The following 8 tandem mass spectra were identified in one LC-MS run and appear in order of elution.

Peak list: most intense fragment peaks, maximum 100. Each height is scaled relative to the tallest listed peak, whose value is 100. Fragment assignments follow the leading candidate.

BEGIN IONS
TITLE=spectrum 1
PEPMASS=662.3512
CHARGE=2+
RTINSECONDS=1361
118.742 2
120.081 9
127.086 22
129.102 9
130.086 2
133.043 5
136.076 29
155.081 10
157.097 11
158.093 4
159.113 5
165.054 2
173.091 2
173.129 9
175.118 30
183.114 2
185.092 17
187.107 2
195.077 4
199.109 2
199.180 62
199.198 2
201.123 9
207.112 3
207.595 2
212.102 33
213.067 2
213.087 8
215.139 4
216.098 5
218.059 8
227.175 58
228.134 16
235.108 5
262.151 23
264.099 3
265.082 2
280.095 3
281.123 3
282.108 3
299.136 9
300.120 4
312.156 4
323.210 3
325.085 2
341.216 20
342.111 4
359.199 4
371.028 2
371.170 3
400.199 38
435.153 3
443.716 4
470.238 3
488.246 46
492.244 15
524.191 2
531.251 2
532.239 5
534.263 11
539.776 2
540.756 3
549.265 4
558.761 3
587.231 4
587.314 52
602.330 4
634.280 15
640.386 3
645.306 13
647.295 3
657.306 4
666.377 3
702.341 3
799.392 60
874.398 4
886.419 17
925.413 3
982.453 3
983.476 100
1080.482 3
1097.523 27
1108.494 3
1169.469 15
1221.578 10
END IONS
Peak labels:
- 157.097: int(PS-CO)
- 158.093: y1-NH3
- 175.118: y1
- 185.092: int(PS)
- 199.180: a2
- 212.102: int(NP)
- 213.087: int(PD)
- 227.175: b2
- 228.134: int(LN)
- 262.151: y2
- 281.123: int(NPS-H2O)
- 282.108: int(SPD-H2O)
- 299.136: int(NPS)
- 300.120: int(SPD)
- 312.156: int(PDV)
- 323.210: b3-H2O
- 341.216: b3
- 400.199: y7(2+)
- 443.716: y8(2+)
- 470.238: y4-H2O
- 488.246: y4
- 492.244: y9(2+)
- 540.756: y10-NH3(2+)
- 549.265: y10(2+)
- 587.314: y5
- 702.341: y6
- 799.392: y7
- 886.419: y8
- 983.476: y9
- 1097.523: y10
First choice: ILNPSPDVPESR (prob. 99%)
Error: +3.6 ppm
Matched intensity: 69%
Protein's organism: Homo sapiens
Measured neutral mass: 1322.688 Da
Order taken from the database: P9-E10

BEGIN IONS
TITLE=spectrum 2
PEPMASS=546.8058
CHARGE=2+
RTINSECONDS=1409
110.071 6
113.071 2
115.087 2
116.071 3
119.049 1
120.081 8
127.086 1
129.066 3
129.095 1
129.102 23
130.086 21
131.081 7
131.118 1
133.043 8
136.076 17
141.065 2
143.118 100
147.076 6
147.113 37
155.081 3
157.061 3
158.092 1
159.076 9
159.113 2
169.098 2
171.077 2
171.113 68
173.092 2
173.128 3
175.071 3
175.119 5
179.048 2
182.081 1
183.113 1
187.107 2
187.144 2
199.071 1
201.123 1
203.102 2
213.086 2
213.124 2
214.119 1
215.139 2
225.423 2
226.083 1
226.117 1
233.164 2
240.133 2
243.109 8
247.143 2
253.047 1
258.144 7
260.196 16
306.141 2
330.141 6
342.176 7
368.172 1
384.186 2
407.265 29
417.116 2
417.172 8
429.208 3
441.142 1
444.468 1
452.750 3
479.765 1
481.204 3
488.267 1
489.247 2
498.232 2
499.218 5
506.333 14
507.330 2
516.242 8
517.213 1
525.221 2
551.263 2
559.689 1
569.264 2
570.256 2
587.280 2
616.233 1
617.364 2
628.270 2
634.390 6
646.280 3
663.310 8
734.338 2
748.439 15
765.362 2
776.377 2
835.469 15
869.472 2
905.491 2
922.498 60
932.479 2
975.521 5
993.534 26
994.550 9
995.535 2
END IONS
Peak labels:
- 120.081: imm(F)
- 129.102: y1-H2O
- 130.086: y1-NH3
- 131.081: int(AS-CO)
- 141.065: int(AS-H2O)
- 143.118: a2
- 147.076: int(SS-CO)
- 147.113: y1
- 157.061: int(SS-H2O)
- 159.076: int(AS)
- 171.113: b2
- 175.071: int(SS)
- 240.133: b3-H2O
- 243.109: int(NQ)
- 247.143: int(VF)
- 258.144: b3
- 260.196: y2
- 330.141: int(SNQ)
- 342.176: int(NQV)
- 407.265: y3
- 417.172: int(SSNQ)
- 429.208: int(SNQV)
- 452.750: y8-H2O(2+)
- 488.267: y9-H2O(2+)
- 489.247: int(NQVF)
- 506.333: y4
- 569.264: b6-H2O
- 570.256: b6-NH3
- 587.280: b6
- 617.364: y5-NH3
- 634.390: y5
- 748.439: y6
- 835.469: y7
- 922.498: y8
- 975.521: y9-H2O
- 993.534: y9
First choice: VASSNQVFIK (prob. 99%)
Error: -0.4 ppm
Matched intensity: 76%
Protein's organism: Homo sapiens
Measured neutral mass: 1091.597 Da
Order taken from the database: none

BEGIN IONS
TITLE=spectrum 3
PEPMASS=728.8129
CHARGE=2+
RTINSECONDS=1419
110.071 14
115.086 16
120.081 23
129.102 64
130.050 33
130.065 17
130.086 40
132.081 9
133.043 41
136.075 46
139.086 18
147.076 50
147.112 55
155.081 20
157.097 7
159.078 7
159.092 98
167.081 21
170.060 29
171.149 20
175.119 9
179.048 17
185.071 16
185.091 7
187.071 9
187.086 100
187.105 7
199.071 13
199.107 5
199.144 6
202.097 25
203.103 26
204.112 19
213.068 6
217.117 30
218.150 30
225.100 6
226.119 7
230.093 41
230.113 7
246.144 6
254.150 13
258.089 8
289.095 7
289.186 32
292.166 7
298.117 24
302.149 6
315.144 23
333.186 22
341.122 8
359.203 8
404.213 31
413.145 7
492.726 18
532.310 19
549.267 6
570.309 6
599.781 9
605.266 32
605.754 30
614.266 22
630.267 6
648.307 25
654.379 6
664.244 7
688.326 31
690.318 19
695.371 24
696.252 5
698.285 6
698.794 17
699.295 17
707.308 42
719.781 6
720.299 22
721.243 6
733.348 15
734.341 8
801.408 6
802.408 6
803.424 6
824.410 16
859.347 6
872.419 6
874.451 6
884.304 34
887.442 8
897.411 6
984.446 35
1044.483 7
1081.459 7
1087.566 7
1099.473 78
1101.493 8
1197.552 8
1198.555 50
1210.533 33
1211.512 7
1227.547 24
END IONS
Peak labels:
- 129.102: y1-H2O
- 130.086: y1-NH3
- 133.043: imm(C(cam))
- 136.075: imm(Y)
- 147.112: y1
- 159.092: imm(W)
- 202.097: a1
- 218.150: y2
- 230.093: b1
- 289.186: y3
- 341.122: b2-NH3
- 404.213: y4
- 492.726: y8(2+)
- 532.310: y5
- 605.266: y10-H2O(2+)
- 605.754: y10-NH3(2+)
- 614.266: y10(2+)
- 695.371: y6
- 720.299: prec-NH3(2+)
- 824.410: y7
- 984.446: y8
- 1081.459: y9-H2O
- 1099.473: y9
First choice: [Carbamyl]-WQDC[Carbamidomethyl]EYKDAAK (prob. 99%)
Error: +1.6 ppm
Matched intensity: 41%
Protein's organism: Homo sapiens
Measured neutral mass: 1455.611 Da
Order taken from the database: none

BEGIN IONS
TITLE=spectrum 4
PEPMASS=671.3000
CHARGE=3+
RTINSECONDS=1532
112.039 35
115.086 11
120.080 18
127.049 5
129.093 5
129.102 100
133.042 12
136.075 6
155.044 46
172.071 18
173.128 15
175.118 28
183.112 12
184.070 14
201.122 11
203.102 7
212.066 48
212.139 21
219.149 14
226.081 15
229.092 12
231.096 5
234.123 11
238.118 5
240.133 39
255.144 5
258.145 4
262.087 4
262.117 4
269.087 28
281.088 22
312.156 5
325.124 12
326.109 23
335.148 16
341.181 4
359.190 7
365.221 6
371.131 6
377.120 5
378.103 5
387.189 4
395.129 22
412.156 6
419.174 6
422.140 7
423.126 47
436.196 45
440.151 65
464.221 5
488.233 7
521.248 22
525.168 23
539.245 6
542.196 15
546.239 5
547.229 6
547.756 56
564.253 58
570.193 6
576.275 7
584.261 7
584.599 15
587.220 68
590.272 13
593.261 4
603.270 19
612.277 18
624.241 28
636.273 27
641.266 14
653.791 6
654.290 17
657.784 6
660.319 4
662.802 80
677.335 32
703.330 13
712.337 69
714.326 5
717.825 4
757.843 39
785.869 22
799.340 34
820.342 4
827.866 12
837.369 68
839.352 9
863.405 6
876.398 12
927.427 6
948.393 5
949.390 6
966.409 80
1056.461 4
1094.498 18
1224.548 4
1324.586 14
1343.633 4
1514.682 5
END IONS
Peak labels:
- 120.080: imm(F)
- 133.042: imm(C(cam))
- 175.118: y1
- 335.148: y2
- 341.181: int(TEK-H2O)
- 359.190: int(TEK)
- 387.189: int(EKE)
- 419.174: y3-NH3
- 436.196: y3
- 488.233: int(TEKE)
- 539.245: y8-NH3(2+)
- 546.239: y4-H2O
- 547.229: y4-NH3
- 547.756: y8(2+)
- 564.253: y4
- 603.270: y9-H2O(2+)
- 612.277: y9(2+)
- 653.791: y10-H2O(2+)
- 654.290: y10-NH3(2+)
- 662.802: y10(2+)
- 677.335: y5
- 703.330: y11-H2O(2+)
- 712.337: y11(2+)
- 785.869: y12(2+)
- 820.342: y6-NH3
- 837.369: y6
- 948.393: y7-H2O
- 949.390: y7-NH3
- 966.409: y7
- 1094.498: y8
- 1324.586: y10
First choice: [Acetyl]-NGNNFVTEKEC[Carbamidomethyl]LQTC[Carbamidomethyl]R (prob. 90%)
Error: -5.3 ppm
Matched intensity: 40%
Protein's organism: Homo sapiens
Measured neutral mass: 2010.878 Da
Order taken from the database: N1-N4

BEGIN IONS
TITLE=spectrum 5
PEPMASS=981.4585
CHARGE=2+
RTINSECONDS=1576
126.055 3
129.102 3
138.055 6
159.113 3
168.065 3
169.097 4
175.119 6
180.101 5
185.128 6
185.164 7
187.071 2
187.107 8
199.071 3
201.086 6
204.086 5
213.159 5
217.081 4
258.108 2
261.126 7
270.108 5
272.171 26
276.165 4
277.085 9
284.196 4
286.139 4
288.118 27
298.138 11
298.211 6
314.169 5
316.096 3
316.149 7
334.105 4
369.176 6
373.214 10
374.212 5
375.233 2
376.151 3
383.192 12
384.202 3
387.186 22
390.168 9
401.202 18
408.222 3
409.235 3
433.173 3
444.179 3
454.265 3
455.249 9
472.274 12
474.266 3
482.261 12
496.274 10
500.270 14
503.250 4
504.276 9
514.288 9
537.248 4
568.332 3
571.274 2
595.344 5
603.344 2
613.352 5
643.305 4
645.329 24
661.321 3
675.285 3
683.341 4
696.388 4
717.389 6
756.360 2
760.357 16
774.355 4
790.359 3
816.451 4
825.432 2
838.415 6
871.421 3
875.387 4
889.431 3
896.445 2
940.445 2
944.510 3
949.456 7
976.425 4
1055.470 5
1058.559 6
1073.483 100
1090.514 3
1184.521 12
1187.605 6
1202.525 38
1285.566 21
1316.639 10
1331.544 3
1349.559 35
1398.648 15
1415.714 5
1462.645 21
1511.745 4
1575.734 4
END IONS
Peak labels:
- 159.113: a2
- 169.097: b2-H2O
- 175.119: y1
- 185.128: int(AL)
- 187.107: b2
- 199.071: int(SE-H2O)
- 201.086: int(EA)
- 217.081: int(SE)
- 261.126: int(LM[Oxidation])
- 270.108: int(SEA-H2O)
- 272.171: y2
- 277.085: int(M[Oxidation]E)
- 288.118: int(SEA)
- 298.138: b3-H2O
- 298.211: int(ALL)
- 314.169: int(EAL)
- 316.149: b3
- 369.176: b4-H2O
- 374.212: int(LLM[Oxidation])
- 387.186: b4
- 390.168: int(LM[Oxidation]E)
- 401.202: int(SEAL)
- 472.274: a5
- 474.266: y4
- 482.261: b5-H2O
- 500.270: b5
- 503.250: int(LLM[Oxidation]E)
- 537.248: y10(2+)
- 595.344: b6-H2O
- 613.352: b6
- 645.329: y6
- 675.285: y12(2+)
- 696.388: b7-CH4SO
- 760.357: y7
- 825.432: b8-CH4SO
- 871.421: b8-H2O
- 875.387: y8
- 889.431: b8
- 949.456: prec-CH4SO(2+)
- 976.425: y9
- 1055.470: y10-H2O
- 1073.483: y10
- 1184.521: y11-H2O
- 1202.525: y11
- 1285.566: y12-CH4SO
- 1331.544: y12-H2O
- 1349.559: y12
- 1398.648: y13-CH4SO
- 1462.645: y13
- 1575.734: y14
First choice: VSEALLM[Oxidation]EPTDDGNTTPR (prob. 99%)
Error: -1.2 ppm
Matched intensity: 72%
Protein's organism: Homo sapiens
Measured neutral mass: 1960.902 Da
Order taken from the database: V1-S2, G13-N14

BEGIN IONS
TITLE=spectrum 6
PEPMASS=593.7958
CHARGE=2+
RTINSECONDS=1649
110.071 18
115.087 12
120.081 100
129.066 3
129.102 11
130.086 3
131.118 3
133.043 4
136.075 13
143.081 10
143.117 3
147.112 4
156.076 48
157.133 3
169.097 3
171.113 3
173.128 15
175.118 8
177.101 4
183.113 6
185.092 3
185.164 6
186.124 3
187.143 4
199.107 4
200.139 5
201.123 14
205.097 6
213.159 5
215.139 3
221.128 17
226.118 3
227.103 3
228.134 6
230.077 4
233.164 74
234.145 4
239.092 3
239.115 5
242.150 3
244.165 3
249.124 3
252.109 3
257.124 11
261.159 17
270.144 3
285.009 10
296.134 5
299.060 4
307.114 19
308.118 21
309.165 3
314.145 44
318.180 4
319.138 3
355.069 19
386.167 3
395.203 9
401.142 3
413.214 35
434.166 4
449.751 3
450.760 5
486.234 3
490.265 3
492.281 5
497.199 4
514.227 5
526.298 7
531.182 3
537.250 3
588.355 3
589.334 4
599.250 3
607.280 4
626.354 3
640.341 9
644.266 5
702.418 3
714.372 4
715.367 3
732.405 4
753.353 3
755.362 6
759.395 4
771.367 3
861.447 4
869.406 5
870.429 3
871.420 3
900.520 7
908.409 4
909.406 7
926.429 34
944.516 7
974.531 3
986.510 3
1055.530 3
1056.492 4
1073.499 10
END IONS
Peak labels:
- 110.071: imm(H)
- 120.081: imm(F)
- 156.076: y1
- 177.101: int(FG-CO)
- 185.164: int(IV-CO)
- 200.139: int(NI-CO)
- 205.097: int(FG)
- 213.159: int(IV)
- 228.134: int(NI)
- 230.077: int(ND)
- 233.164: a2
- 239.115: y2-H2O
- 257.124: y2
- 261.159: b2
- 296.134: y3-H2O
- 314.145: y3
- 318.180: b3
- 319.138: int(FGN)
- 395.203: y4-H2O
- 401.142: int(GNDN)
- 413.214: y4
- 434.166: int(FGND)
- 526.298: y5
- 537.250: y10(2+)
- 640.341: y6
- 644.266: b6-NH3
- 755.362: y7
- 869.406: y8
- 909.406: y9-NH3
- 926.429: y9
- 1073.499: y10
First choice: IFGNDNIVGTH (prob. 99%)
Error: -0.7 ppm
Matched intensity: 57%
Protein's organism: Homo sapiens
Measured neutral mass: 1185.577 Da
Order taken from the database: none

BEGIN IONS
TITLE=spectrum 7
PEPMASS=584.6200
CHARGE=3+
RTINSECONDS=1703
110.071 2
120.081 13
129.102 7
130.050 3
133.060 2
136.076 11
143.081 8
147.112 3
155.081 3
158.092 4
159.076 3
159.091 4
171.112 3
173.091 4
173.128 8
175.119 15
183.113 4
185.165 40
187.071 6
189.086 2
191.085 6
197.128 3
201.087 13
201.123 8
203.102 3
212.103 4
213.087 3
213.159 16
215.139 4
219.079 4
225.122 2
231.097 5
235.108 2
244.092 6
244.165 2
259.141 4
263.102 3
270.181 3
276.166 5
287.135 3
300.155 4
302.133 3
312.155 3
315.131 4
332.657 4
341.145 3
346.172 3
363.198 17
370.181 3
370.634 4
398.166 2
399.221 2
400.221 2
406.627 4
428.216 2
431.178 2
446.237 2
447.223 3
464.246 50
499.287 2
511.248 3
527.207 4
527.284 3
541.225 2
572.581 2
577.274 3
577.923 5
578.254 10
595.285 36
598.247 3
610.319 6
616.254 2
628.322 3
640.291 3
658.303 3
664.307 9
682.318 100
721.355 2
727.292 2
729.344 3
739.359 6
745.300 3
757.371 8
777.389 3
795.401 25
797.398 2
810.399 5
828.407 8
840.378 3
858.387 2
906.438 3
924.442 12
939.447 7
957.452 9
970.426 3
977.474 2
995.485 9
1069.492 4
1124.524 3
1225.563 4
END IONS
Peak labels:
- 155.081: int(AT-H2O)
- 158.092: y1-NH3
- 159.076: int(GE-CO)
- 171.112: int(LG)
- 173.091: int(AT)
- 173.128: int(IS-CO)
- 175.119: y1
- 183.113: int(IS-H2O)
- 185.165: a2
- 187.071: int(GE)
- 189.086: int(TS)
- 191.085: int(SM-CO)
- 201.087: int(EA)
- 201.123: int(IS)
- 203.102: int(TE-CO)
- 213.087: int(TE-H2O)
- 213.159: b2
- 219.079: int(SM)
- 231.097: int(TE)
- 244.092: int(GEG)
- 259.141: y2-NH3
- 270.181: b3
- 276.166: y2
- 300.155: int(LGE)
- 302.133: int(ATE)
- 315.131: int(GEGA)
- 332.657: y6-H2O(2+)
- 346.172: y3-NH3
- 363.198: y3
- 399.221: b4
- 431.178: int(TEAE)
- 446.237: y4-H2O
- 447.223: y4-NH3
- 464.246: y4
- 499.287: a6
- 527.284: b6
- 577.274: y5-H2O
- 578.254: y5-NH3
- 595.285: y5
- 610.319: b7-H2O
- 640.291: y12-NH3(2+)
- 664.307: y6-H2O
- 682.318: y6
- 739.359: b8-H2O
- 757.371: b8
- 777.389: y7-H2O
- 795.401: y7
- 810.399: b9-H2O
- 828.407: b9
- 906.438: y8-H2O
- 924.442: y8
- 939.447: b10-H2O
- 957.452: b10
- 977.474: y9-H2O
- 995.485: y9
- 1124.524: y10
- 1225.563: y11
First choice: VLGEGATEAEISMTSTR (prob. 99%)
Error: -1.5 ppm
Matched intensity: 78%
Protein's organism: Homo sapiens
Measured neutral mass: 1750.838 Da
Order taken from the database: V1-L2, G5-A6

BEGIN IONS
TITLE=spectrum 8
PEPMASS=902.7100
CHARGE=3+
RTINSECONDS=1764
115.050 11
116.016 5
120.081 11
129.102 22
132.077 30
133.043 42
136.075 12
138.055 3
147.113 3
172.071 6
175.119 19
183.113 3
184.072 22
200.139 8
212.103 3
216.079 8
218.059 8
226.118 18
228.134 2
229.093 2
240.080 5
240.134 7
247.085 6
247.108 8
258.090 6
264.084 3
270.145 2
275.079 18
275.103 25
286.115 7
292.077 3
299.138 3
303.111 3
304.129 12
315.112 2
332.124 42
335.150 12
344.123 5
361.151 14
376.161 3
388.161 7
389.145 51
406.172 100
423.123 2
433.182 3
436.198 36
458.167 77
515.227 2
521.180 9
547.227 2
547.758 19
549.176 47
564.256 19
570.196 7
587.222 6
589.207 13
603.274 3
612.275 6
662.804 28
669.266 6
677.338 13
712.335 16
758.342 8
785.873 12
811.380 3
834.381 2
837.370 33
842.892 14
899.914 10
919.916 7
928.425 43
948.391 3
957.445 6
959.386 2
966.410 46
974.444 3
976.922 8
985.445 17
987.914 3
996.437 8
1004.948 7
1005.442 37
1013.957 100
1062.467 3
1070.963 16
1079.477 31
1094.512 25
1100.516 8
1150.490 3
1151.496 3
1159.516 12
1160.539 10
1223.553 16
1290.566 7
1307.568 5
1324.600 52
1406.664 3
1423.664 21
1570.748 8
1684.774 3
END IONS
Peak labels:
- 115.050: int(GG)
- 120.081: imm(F)
- 133.043: imm(C(cam))
- 136.075: imm(Y)
- 172.071: int(GN)
- 175.119: y1
- 218.059: int(GC[Carbamidomethyl])
- 229.093: int(NN)
- 247.108: a2
- 264.084: int(C[Carbamidomethyl]M-CO)
- 275.079: int(GGC[Carbamidomethyl])
- 275.103: b2
- 286.115: int(NGN)
- 292.077: int(C[Carbamidomethyl]M)
- 303.111: int(MGN)
- 304.129: a3
- 332.124: b3
- 335.150: y2
- 361.151: a4
- 376.161: int(NNF)
- 389.145: b4
- 433.182: int(GNNF)
- 436.198: y3
- 521.180: a5
- 547.227: y4-NH3
- 547.758: y8(2+)
- 549.176: b5
- 564.256: y4
- 603.274: y9-H2O(2+)
- 612.275: y9(2+)
- 662.804: y10(2+)
- 677.338: y5
- 712.335: y11(2+)
- 785.873: y12(2+)
- 834.381: y13-NH3(2+)
- 837.370: y6
- 842.892: y13(2+)
- 899.914: y14(2+)
- 919.916: y15-NH3(2+)
- 928.425: y15(2+)
- 966.410: y7
- 985.445: y16(2+)
- 1004.948: y17-H2O(2+)
- 1005.442: y17-NH3(2+)
- 1013.957: y17(2+)
- 1070.963: y18-NH3(2+)
- 1079.477: y18(2+)
- 1094.512: y8
- 1150.490: y19-H2O(2+)
- 1223.553: y9
- 1307.568: y10-NH3
- 1324.600: y10
- 1423.664: y11
- 1570.748: y12
- 1684.774: y13
First choice: [Gln->pyro-Glu]-QYGGC[Carbamidomethyl]MGNGNNFVTEKEC[Carbamidomethyl]LQTC[Carbamidomethyl]R (prob. 99%)
Error: -0.3 ppm
Matched intensity: 68%
Protein's organism: Homo sapiens
Measured neutral mass: 2705.108 Da
Order taken from the database: Q1-Y2

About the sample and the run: Species sampled: Homo sapiens. Experimental condition: material: urine; clinical group: healthy; extract: protein fraction (ultrafiltration retentate, digested); fraction: fraction 3-5; method: LC-MS/MS, Q Exactive. Note that fragmentation was by HCD.